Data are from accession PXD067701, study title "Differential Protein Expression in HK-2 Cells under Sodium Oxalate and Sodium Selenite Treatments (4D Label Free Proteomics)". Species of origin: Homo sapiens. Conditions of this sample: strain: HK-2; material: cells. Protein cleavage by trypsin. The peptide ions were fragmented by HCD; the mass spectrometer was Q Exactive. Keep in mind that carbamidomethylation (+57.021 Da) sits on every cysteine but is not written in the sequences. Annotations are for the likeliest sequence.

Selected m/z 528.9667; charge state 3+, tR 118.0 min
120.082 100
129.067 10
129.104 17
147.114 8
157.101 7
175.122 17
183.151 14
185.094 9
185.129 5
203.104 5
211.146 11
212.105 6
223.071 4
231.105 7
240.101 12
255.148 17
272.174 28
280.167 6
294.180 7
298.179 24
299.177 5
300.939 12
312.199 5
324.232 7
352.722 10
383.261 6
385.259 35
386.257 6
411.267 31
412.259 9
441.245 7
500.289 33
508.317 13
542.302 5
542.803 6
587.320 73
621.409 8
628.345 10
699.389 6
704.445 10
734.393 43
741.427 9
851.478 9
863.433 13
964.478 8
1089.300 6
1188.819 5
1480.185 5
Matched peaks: 175.12 = y1; 272.17 = y2; 385.26 = y3; 500.29 = y4; 587.32 = y5; 734.39 = y6; 863.43 = y7; 964.48 = y8; 185.09 = b2; 298.18 = b3; 411.27 = b4; 508.32 = b5; 621.41 = b6; 255.15 = y2-NH3; 280.17 = b3-H2O; 704.45 = b7-H2O; 157.10 = a2; 183.15 = internal PI-CO; 211.15 = internal PI; 324.23 = internal PIL; 120.08 = immonium F
Ranking: {"SPILPITEFSDIPR": "firm, 99%"}
PTMs: none
Theoretical neutral mass: 1583.8559 Da
Intensity explained: 71%
Backbone bonds with an ion: 12 of 13
From protein: Lamina-associated polypeptide 2, isoforms beta/gamma (TMPO, P42167)
Organism: Homo sapiens
Termini: one end was not made by the enzyme
Order not shown by the fragments: S1-P2